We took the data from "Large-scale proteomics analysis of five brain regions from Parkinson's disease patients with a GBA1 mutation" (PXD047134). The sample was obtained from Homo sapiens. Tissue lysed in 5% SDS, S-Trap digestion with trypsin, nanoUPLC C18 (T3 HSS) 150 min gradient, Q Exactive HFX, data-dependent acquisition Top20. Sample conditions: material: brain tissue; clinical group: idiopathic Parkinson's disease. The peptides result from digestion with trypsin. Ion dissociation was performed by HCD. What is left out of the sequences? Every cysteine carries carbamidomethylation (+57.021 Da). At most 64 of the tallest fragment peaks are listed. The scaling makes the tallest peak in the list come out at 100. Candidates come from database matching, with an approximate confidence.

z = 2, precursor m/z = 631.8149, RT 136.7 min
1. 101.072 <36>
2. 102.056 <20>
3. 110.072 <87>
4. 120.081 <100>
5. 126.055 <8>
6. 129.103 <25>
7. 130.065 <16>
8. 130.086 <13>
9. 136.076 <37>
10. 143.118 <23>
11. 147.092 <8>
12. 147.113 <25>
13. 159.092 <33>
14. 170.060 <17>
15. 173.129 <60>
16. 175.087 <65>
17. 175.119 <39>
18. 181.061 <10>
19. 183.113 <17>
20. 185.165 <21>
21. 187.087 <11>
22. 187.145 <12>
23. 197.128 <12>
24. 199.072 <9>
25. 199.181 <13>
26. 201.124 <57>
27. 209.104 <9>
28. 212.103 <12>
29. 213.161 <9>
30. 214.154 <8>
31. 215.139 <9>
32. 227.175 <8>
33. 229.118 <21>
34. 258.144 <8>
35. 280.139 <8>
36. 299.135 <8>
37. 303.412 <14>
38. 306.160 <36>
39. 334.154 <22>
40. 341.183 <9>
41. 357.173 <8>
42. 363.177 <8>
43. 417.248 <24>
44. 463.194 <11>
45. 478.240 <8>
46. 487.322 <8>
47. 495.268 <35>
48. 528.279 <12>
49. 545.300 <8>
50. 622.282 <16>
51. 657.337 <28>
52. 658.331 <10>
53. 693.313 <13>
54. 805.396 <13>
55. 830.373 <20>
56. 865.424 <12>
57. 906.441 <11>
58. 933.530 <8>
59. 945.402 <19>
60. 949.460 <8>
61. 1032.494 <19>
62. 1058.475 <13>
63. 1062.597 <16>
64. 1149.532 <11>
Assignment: IDQTFYPNHK 0.99
Elemental formula: C58H83N15O17; Bonds covered: 7 of 9; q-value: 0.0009; From protein: Synapsin-1 (SYN1, P17600); Protein positions: 247-256; Taxon: Homo sapiens; Precursor neutral mass: 1261.615 Da; Specificity: one end was not made by the enzyme
Annotated peaks:
120.081  imm F
110.072  imm H
201.124  a2
136.076  imm Y
101.072  imm Q
495.268  y4
147.113  y1
129.103  y1-18
229.118  b2
130.086  y1-17
805.396  y6
906.441  y7
1149.532  y9
658.331  y5
478.240  y4-17
357.173  b3